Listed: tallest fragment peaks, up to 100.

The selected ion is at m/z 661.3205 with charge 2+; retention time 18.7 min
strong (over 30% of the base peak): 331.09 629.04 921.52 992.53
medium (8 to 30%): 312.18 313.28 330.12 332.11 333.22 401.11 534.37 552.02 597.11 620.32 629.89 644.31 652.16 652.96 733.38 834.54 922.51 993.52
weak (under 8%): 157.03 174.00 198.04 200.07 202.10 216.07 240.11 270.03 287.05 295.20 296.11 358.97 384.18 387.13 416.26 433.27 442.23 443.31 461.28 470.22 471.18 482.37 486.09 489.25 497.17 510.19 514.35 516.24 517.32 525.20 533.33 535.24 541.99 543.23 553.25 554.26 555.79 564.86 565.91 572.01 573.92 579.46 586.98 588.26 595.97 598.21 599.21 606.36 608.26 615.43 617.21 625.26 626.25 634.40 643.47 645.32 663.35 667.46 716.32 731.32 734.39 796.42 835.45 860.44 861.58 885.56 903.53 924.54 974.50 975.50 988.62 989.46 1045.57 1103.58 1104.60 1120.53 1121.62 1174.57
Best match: NSQASTAQTTNAK (prob. 0.99)
Chemical formula: C51H88N18O23 | Calculated mass: 1320.6270 Da | Mass error: -0.4 ppm | Matched intensity: 42% | Precursor neutral mass: 1320.626 Da
Matched peaks: 992.53 is y10, 921.52 is y9, 993.52 is y10 M+1, 922.51 is y9 M+1, 834.54 is y8, 733.38 is y7, 534.37 is y5, 330.12 is b3, 652.16 is parent-H2O++, 313.28 is b3-NH3, 552.02 is y11-H2O++, 312.18 is b3-H2O, 401.11 is b4, 644.31 is y6-H2O, 1120.53 is y11, 975.50 is y10-NH3, 433.27 is y4, 835.45 is y8 M+1, 535.24 is y5 M+1, 471.18 is b5-NH3, 202.10 is b2, 734.39 is y7 M+1, 517.32 is y5-NH3, 384.18 is b4-NH3, 470.22 is b5-H2O, 974.50 is y10-H2O, 903.53 is y9-H2O, 1104.60 is b11, 516.24 is y5-H2O, 1103.58 is y11-NH3, 1121.62 is y11 M+1, 416.26 is y4-NH3

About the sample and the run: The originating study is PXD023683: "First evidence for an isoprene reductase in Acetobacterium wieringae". Conditions of this sample: organism: enrichment culture (Acetobacterium wieringae and Comamonas sp.); material: cells; medium: H2/bicarbonate minimal medium; treatment: isoprene; time: 10 days. Protease used: trypsin. Precursors were fragmented using HCD; instrument: Orbitrap Fusion Lumos. The fragment scans are low resolution (about ±0.5 m/z).